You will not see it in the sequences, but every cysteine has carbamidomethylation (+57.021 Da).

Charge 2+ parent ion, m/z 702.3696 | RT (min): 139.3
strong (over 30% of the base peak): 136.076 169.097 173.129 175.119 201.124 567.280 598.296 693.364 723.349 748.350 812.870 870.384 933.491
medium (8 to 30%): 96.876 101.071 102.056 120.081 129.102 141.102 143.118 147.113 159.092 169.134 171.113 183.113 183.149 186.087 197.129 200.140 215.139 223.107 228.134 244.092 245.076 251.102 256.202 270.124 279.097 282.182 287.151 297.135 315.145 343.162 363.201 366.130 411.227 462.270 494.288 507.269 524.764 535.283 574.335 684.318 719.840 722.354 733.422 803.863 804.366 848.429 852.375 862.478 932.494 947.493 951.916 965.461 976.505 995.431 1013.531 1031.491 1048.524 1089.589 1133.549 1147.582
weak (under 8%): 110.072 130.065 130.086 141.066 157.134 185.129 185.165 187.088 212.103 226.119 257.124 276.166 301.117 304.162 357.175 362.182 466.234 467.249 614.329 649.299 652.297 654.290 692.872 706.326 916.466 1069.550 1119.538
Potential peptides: {"QWLNEGTIVSTR": "99%"}
Monoisotopic mass: 1402.7205 Da; Mass error: +3.0 ppm; Bond coverage: 7 of 11; Neutral mass: 1402.725 Da; Order taken from the database: Q1-W2, N4-E5, G6-I8
Peak labels: 101.071 = a1, 102.056 = imm. E, 159.092 = imm. W, 175.119 = y1, 276.166 = y2, 287.151 = a2, 297.135 = b2-H2O, 315.145 = b2, 363.201 = y3, 462.270 = y4, 654.290 = b5-NH3, 693.364 = precursor-H2O++, 733.422 = y7, 976.505 = y9, 1089.589 = y10

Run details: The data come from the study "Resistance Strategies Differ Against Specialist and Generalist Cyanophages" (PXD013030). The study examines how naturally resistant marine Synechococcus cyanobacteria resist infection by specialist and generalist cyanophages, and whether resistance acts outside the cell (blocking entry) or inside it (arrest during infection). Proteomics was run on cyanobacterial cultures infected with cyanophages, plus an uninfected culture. The sample: organism: Synechococcus; treatment: cyanophage infection. Peptides were produced with trypsin as the protease. Peptides were fragmented with HCD and the spectra were recorded on Q Exactive.